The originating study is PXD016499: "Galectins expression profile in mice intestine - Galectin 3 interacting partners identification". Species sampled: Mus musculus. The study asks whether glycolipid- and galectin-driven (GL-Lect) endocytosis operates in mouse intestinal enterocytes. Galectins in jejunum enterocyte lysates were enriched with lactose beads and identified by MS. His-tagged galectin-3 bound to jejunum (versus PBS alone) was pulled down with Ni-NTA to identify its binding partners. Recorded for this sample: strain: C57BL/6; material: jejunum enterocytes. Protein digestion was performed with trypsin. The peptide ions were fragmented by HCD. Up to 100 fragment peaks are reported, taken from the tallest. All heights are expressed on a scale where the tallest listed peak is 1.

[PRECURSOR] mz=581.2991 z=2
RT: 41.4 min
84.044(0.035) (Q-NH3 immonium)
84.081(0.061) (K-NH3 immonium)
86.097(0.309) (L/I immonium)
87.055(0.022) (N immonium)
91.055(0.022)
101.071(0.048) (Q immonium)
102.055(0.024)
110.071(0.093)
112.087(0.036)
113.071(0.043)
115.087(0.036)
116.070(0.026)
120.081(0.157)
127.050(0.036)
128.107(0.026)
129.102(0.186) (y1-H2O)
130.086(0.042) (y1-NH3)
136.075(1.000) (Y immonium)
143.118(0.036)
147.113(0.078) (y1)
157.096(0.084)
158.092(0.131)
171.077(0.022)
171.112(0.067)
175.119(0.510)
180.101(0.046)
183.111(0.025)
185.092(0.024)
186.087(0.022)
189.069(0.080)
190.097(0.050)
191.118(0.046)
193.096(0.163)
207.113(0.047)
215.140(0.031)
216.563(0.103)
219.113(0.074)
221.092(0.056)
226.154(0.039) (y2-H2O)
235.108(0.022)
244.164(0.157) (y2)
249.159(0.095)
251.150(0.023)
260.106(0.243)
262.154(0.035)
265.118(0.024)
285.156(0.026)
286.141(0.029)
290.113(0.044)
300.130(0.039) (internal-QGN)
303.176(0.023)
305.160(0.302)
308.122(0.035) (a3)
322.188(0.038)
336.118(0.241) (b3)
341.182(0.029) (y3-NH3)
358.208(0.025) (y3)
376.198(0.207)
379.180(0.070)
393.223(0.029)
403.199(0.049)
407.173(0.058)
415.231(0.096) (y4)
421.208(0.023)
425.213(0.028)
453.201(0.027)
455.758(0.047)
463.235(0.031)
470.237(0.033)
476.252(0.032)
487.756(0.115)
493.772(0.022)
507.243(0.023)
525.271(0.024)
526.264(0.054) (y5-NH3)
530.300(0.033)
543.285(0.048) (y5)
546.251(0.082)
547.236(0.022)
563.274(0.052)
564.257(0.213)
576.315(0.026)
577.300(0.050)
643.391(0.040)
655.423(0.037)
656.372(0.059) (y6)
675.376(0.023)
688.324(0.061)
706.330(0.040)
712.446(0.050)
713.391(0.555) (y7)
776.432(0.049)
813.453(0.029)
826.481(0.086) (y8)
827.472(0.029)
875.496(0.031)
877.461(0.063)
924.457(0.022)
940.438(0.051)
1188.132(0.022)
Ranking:
1) GDYIGLQGNPK [very strong, 99%]
Elemental formula: C51H80N14O17; Calculated monoisotopic mass: 1160.5826 Da; Precursor error: +0.9 ppm; Explained intensity: 40%; Cleavages seen: 8 of 10; Taxon: Mus musculus; Observed mass: 1160.584 Da